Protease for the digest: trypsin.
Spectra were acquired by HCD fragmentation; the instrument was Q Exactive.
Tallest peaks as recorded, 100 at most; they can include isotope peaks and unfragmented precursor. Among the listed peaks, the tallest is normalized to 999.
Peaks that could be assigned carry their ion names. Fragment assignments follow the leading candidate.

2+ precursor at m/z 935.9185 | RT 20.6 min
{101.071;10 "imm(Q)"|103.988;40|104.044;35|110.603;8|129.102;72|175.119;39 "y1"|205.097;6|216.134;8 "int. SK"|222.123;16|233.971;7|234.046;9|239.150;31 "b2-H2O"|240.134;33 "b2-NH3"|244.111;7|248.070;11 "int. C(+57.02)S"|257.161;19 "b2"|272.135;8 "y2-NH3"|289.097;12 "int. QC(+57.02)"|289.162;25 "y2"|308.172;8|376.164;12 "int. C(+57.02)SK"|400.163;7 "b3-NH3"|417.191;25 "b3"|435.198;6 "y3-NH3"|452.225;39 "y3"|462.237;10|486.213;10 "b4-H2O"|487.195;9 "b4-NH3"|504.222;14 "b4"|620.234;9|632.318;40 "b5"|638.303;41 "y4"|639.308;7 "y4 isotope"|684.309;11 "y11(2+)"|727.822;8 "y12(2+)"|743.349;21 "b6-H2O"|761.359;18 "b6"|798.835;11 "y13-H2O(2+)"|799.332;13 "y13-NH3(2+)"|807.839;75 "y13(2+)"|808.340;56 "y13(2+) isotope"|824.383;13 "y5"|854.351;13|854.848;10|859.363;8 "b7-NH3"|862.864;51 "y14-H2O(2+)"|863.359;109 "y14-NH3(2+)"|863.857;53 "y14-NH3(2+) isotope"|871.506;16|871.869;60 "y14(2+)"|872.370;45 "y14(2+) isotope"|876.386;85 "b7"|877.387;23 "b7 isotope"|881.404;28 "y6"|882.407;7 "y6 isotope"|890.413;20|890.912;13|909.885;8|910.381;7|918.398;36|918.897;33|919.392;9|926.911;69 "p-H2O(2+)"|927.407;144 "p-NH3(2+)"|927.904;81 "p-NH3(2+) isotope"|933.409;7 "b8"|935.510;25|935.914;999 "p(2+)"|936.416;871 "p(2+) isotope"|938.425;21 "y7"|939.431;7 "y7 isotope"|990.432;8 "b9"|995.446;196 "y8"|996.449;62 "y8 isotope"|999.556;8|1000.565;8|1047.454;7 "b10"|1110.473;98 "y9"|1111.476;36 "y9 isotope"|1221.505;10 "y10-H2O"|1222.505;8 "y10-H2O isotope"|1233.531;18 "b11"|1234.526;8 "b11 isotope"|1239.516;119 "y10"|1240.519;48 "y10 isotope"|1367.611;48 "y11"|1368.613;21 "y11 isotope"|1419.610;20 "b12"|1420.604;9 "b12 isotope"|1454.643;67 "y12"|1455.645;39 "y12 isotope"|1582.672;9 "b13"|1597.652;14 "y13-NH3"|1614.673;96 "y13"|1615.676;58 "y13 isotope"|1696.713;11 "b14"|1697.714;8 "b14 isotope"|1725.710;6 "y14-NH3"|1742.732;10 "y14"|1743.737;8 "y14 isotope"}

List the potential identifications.
KQC(+57.02)SKEDGGGWWYNR
Est. probability: 99%

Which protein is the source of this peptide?
Fibrinogen beta chain (FGB, P02675), residues 422 to 436.